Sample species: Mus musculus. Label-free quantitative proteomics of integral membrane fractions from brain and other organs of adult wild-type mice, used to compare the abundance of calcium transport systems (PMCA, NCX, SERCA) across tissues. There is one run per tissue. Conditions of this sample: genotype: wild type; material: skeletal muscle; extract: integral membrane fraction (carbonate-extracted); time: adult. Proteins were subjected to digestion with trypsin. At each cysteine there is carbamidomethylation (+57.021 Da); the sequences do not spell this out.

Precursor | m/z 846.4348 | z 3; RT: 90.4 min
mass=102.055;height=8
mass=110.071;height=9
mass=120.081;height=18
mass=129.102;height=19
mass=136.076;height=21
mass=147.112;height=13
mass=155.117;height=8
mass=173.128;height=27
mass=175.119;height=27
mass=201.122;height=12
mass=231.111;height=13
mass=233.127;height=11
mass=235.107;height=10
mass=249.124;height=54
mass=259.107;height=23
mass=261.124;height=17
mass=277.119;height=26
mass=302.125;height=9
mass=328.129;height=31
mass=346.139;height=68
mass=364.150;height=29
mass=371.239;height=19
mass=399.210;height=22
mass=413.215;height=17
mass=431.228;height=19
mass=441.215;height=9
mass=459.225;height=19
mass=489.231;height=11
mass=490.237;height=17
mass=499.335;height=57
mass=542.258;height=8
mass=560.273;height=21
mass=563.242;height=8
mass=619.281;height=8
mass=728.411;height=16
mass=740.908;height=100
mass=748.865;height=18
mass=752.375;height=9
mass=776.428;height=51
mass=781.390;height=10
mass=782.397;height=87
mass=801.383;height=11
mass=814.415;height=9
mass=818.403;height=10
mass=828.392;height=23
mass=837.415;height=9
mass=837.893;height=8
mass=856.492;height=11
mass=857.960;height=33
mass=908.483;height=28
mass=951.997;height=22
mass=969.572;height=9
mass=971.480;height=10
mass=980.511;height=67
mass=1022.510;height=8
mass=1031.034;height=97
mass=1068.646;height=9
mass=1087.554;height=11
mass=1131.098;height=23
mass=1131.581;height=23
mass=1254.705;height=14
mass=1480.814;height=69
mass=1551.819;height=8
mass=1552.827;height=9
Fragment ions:
- 175.12: y1+ +R
- 371.24: y3+ +PV
- 499.34: y4+ +K
- 728.41: y6+ +ND
- 856.49: y7+ +K
- 969.57: y8+ +L
- 1068.65: y9+ +V
- 1254.71: y11+ +GE
- 1480.81: y13+ +PE
- 740.91: y13++
- 776.43: y14++ +A
- 857.96: y15++ +Y
- 908.48: y16++ +T
- 952.00: y17++ +S
- 980.51: y18++ +G
- 1031.03: y19++ +T
- 1131.10: y21++ +SI
- 277.12: b2+ +EF
- 364.15: b3+ +S
- 1022.51: y19-NH3++
- 259.11: b2-H2O+
- 346.14: b3-H2O+
- 459.23: b4-H2O+
- 560.27: b5-H2O+
- 102.06: a1+
- 249.12: a2+
- 173.13: int SI-CO
- 201.12: int SI
- 235.11: int FS
- 120.08: immonium F
- 136.08: immonium Y
Possible identities:
  EFSITGSTYAPEGEVLKNDKPVR - very strong
Mods: none | Elemental formula: C112H177N29O38 | Calculated monoisotopic mass: 2536.2809 Da | Intensity explained: 66% | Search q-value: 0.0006 | Protein match: Sarcoplasmic/endoplasmic reticulum calcium ATPase 1 (Atp2a1, Q8R429) | Protein positions: 381-403 | Organism: Mus musculus | Neutral mass: 2536.283 Da | Order not fixed by the main ion series: E1-F2, P11-E12, G13-E14, N18-D19, P21-V22